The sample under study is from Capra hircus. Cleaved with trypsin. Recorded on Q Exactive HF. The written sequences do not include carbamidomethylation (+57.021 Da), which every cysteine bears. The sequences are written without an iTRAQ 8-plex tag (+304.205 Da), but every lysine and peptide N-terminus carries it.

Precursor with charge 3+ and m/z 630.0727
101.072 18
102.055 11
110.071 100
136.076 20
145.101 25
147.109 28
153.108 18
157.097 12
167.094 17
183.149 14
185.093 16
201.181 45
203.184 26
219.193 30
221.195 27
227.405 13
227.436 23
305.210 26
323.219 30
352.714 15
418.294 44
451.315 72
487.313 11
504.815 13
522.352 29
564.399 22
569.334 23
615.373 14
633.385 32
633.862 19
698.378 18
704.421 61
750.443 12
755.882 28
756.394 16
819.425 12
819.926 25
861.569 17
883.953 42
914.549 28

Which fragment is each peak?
{"451.315": "y1 +K", "564.399": "y2 +L", "861.569": "y5 +PSL", "418.294": "b1 +L", "633.385": "b3 +SQ", "704.421": "b4 +A", "914.549": "b6 +PL", "487.313": "b2-18", "615.373": "b3-18", "101.072": "imm. Q", "305.210": "whole tag"}

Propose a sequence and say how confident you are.
LSQAPLLPSLLK, probability 99%

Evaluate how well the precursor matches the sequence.
The m/z should be 630.0746 in theory, so the error is -2.9 ppm.

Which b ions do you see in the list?
b1, b3, b4 and b6.

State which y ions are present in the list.
y1, y2 and y5.